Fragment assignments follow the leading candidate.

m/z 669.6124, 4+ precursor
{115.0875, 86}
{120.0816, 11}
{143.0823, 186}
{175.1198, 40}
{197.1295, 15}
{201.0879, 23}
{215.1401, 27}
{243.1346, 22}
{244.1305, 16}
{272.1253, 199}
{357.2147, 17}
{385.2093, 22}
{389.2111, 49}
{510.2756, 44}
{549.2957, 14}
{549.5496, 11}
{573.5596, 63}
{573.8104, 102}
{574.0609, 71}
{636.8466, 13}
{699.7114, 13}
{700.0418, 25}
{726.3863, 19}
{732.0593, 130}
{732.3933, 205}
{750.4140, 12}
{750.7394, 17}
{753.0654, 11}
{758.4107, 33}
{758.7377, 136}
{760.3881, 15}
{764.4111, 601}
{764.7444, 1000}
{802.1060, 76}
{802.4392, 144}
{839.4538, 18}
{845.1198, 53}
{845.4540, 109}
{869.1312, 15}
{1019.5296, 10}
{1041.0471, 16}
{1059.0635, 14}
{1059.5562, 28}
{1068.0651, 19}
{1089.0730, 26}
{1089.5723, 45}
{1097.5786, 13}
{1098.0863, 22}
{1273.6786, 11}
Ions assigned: [(175.1198, "y1 +R"), (389.2111, "y6^2+"), (510.2756, "y8^2+ +LE"), (699.7114, "y17^3+"), (1097.5786, "y18^2+ +P"), (732.0593, "y18^3+"), (802.1060, "y20^3+ +LP"), (845.1198, "y21^3+ +E"), (143.0823, "b2 +AA"), (272.1253, "b3 +E"), (385.2093, "b4 +L"), (760.3881, "y6-17"), (1089.0730, "y18-17^2+"), (115.0875, "a2"), (244.1305, "a3"), (357.2147, "a4"), (201.0879, "internal AE"), (215.1401, "internal EL-28"), (243.1346, "internal EL"), (120.0816, "imm(F)"), (700.0418, "y17^3+ iso1"), (732.3933, "y18^3+ iso1"), (802.4392, "y20^3+ iso1"), (845.4540, "y21^3+ iso1"), (1089.5723, "y18-17^2+ iso1"), (1098.0863, "y18^2+ iso1")]
Rank 1: AAELPPGNYRLVVFELENFQGRR (prob. 0.90)
Modified residues: none | Molecular formula: C121H187N35O34 | Calculated monoisotopic mass: 2674.3980 Da | Error: +8.4 ppm | Bonds covered: 8 of 22 | Organism: Homo sapiens | Neutral mass: 2674.420 Da | Order taken from the database: G7-E15, L16-E17, N18-R22

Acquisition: Sample from Homo sapiens. The protease here was trypsin. Fragmentation was carried out by HCD.